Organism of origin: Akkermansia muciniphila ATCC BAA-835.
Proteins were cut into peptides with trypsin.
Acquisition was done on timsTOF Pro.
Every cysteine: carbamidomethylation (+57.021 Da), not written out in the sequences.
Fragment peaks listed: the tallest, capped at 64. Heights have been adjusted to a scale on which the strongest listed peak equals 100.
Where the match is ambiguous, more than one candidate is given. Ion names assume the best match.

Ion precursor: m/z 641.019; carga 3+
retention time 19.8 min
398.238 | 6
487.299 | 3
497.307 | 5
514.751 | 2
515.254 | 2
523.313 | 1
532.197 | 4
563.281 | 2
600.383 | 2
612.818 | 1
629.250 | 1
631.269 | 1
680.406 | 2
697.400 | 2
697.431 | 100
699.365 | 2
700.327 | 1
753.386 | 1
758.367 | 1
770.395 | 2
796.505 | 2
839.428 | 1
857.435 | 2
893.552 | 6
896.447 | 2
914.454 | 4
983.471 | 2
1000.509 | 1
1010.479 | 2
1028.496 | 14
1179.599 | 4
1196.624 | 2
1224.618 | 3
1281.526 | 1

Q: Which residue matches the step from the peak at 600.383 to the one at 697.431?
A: The difference is 97.048, which corresponds to proline (P), residue mass 97.053.

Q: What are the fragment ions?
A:
487.299	y4
600.383	y5 +L
697.431	y6 +P
796.505	y7 +V
893.552	y8 +P
398.238	b4
497.307	b5 +V
699.365	b7 +SD
770.395	b8 +A
857.435	b9 +S
914.454	b10 +G
1028.496	b11 +N
1224.618	b13 +PV
680.406	y6-NH3
839.428	b9-H2O
896.447	b10-H2O
1010.479	b11-H2O
1000.509	a11
1196.624	a13

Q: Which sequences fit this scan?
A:
1. VGIQVSDASGNPVPLAQLR: secure, 99%

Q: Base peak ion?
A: The peak at m/z 697.431 belongs to y6, i.e. the last 6 residues (PLAQLR), charge 1+.